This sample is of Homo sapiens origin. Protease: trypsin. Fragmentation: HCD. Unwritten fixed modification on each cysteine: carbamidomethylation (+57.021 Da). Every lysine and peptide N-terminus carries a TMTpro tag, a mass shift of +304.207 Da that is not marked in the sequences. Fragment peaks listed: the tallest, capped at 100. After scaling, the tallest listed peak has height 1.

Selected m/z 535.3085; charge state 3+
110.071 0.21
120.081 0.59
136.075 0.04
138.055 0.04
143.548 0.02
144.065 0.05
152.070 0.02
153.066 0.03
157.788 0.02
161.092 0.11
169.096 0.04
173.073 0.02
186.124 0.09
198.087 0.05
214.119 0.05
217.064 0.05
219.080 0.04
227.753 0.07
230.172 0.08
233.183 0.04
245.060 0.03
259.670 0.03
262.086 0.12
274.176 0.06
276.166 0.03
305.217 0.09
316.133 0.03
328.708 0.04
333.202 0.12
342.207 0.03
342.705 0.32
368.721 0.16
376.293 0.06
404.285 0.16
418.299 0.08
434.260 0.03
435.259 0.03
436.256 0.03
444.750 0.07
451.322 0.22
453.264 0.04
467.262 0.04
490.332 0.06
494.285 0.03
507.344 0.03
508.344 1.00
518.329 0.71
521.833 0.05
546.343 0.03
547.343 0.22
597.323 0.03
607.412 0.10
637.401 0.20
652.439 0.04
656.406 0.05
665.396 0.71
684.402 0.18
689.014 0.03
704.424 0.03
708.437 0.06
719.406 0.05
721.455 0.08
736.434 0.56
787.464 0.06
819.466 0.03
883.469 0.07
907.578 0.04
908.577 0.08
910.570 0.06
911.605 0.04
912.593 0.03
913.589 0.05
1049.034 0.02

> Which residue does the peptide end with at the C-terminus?
Lysine [K].

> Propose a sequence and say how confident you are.
VNFAM(ox)NVGK
Confidence: 99%

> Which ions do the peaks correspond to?
451.322 y1, 508.344 y2, 607.412 y3, 721.455 y4, 404.285 b1, 518.329 b2, 665.396 b3, 736.434 b4, 883.469 b5, 704.424 y4-NH3, 719.406 b4-NH3, 819.466 b5-CH4SO, 376.293 a1, 490.332 a2, 637.401 a3, 708.437 a4, 186.124 internal NV-CO, 214.119 internal NV, 219.080 internal AM(ox), 262.086 internal M(ox)N, 120.081 imm F, 305.217 whole tag

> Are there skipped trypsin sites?
No site was missed.